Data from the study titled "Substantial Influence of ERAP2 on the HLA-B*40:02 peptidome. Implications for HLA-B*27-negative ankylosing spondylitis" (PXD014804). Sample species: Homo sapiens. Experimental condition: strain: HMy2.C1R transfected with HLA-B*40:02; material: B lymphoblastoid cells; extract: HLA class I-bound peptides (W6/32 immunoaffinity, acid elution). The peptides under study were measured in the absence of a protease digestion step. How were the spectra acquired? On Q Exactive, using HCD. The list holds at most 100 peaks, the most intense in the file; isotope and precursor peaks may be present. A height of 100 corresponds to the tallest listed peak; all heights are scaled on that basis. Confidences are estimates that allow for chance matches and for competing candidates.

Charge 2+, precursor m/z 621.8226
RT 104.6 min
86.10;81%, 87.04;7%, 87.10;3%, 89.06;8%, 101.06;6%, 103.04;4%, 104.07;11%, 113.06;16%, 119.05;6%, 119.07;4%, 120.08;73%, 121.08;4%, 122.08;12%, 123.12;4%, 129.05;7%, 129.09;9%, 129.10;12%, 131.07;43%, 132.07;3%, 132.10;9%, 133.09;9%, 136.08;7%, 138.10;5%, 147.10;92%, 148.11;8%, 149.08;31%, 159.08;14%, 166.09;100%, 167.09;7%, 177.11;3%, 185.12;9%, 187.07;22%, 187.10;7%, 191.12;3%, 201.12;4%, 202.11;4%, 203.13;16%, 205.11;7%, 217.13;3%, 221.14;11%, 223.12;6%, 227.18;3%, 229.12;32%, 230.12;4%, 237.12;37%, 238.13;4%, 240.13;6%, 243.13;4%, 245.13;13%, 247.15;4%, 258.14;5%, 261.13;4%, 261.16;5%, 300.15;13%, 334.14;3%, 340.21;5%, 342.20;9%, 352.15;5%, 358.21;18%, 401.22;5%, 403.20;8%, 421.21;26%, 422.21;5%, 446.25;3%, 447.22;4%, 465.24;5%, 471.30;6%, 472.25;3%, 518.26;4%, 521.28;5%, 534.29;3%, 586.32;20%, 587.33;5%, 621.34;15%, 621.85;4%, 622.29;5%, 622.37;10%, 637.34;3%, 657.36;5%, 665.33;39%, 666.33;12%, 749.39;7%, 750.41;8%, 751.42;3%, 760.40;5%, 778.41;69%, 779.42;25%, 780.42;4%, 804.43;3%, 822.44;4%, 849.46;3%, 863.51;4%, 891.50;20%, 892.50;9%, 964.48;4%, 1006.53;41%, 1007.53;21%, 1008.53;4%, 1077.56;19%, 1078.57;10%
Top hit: KEYPFILDAF [0.99]
Modified residues: none | Elemental formula: C62H87N11O16 | Theoretical neutral mass: 1241.6332 Da | Backbone bonds with an ion: 8 of 9 | Protein match: Exosome RNA helicase MTR4 (MTREX, P42285) | Taxon: Homo sapiens | Neutral mass: 1241.631 Da | Stretches of unproven order: K1-E2
Assigned peaks: 166.09 = y1, 86.10 = imm. L/I, 120.08 = imm. F, 778.41 = b6, 1006.53 = b8, 665.33 = b5, 237.12 = y2, 229.12 = int(LD), 421.21 = b3, 779.42 = b6+i, 187.07 = int(DA), 1007.53 = b8+i, 586.32 = int(PFILD), 891.50 = b7, 1077.56 = b9, 358.21 = int(PFI), 159.08 = int(DA-CO), 300.15 = int(LDA), 245.13 = int(PF), 666.33 = b5+i, 1078.57 = b9+i, 892.50 = b7+i, 342.20 = int(ILD), 750.41 = a6, 403.20 = b3-H2O, 167.09 = y1+i, 136.08 = imm. Y, 471.30 = int(PFIL), 240.13 = b2-H2O, 587.33 = int(PFILD)+i, 261.16 = int(FI), 521.28 = int(YPFI), 657.36 = int(PFILDA), 760.40 = b6-H2O, 352.15 = y3, 465.24 = y4, 258.14 = b2, 422.21 = b3+i, 863.51 = a7, 447.22 = y4-H2O, 121.08 = imm. F+i, 201.12 = int(LD-CO), 822.44 = y7, 780.42 = b6+2i, 518.26 = b4, 1008.53 = b8+2i, 230.12 = int(LD)+i, 238.13 = y2+i, 446.25 = b7(2+), 87.10 = imm. L/I+i, 227.18 = int(IL), 804.43 = y7-H2O, 751.42 = a6+i, 334.14 = y3-H2O, 217.13 = int(PF-CO), 637.34 = a5